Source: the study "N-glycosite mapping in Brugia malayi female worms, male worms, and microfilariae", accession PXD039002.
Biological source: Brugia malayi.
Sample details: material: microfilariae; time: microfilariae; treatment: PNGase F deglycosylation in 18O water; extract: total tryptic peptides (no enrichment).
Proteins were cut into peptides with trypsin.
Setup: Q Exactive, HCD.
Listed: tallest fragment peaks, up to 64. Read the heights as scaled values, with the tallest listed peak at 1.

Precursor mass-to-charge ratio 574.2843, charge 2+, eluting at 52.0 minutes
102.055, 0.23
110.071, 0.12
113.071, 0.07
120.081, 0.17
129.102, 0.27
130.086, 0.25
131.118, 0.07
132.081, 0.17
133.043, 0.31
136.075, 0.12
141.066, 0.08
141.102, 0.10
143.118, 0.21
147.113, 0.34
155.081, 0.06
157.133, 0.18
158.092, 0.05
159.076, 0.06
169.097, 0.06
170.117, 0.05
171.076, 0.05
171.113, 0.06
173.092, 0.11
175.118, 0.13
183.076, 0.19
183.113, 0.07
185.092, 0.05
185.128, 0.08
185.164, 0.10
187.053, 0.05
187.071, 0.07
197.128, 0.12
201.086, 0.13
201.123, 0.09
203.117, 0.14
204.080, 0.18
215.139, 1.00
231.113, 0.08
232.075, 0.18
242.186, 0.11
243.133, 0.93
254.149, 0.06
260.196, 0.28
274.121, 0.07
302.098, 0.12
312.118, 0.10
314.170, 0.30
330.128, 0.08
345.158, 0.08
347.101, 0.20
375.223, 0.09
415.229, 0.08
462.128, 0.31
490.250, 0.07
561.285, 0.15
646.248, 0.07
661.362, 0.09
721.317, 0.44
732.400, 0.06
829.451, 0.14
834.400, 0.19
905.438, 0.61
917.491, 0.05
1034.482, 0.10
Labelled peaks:
102.06,E immonium
129.10,y(1)-H2O
130.09,y(1)-NH3
133.04,C(cam) immonium
147.11,y(1)
157.13,int. AL-CO
159.08,int. AD-CO
173.09,int. EA-CO
183.08,int. EA-H2O
185.13,int. AL
187.07,int. AD
201.09,int. EA
204.08,int. C[Carbamidomethyl]A-CO
215.14,a(2)
232.08,int. C[Carbamidomethyl]A
242.19,y(2)-H2O
243.13,b(2)
260.20,y(2)
274.12,int. LC[Carbamidomethyl]
302.10,int. ADD
314.17,b(3)
345.16,int. ALC[Carbamidomethyl]
347.10,int. C[Carbamidomethyl]AD
375.22,y(3)
462.13,int. C[Carbamidomethyl]ADD
490.25,y(4)
561.29,y(5)
721.32,y(6)
834.40,y(7)
905.44,y(8)
1034.48,y(9)
Ranking:
1) LEALC[Carbamidomethyl]ADDIK: 0.99
Molecular formula: C48H82N12O18S
Intensity explained: 72%
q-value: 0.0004
Source protein: serine--tRNA ligase (bma-sars-1, A0A0K0J7L3)
Taxon: Brugia malayi
Neutral mass: 1146.554 Da
Order not shown by the fragments: none